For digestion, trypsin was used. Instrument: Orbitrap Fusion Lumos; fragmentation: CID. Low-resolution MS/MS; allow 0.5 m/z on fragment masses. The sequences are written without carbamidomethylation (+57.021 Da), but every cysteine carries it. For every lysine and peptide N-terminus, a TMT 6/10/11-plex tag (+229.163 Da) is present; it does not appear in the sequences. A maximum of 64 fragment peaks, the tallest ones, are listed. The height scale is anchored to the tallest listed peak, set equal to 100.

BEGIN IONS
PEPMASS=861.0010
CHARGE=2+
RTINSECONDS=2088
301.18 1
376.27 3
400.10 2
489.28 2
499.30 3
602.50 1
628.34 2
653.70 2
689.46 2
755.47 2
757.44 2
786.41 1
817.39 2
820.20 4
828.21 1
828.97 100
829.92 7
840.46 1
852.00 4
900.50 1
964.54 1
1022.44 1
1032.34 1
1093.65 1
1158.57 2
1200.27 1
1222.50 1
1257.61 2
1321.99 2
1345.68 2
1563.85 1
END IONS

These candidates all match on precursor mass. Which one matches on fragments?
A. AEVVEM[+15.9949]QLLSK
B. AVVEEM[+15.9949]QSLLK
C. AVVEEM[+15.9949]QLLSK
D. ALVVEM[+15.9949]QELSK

Pick B, AVVEEM[+15.9949]QSLLK. Ion matches (b and y): 10 for A, 16 for B, 14 for C and 3 for D.

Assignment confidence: confident
What each peak is: 376.27 y1, 689.46 y4, 301.18 b1, 400.10 b2, 499.30 b3, 628.34 b4, 757.44 b5, 1345.68 b10, 852.00 precursor-H2O++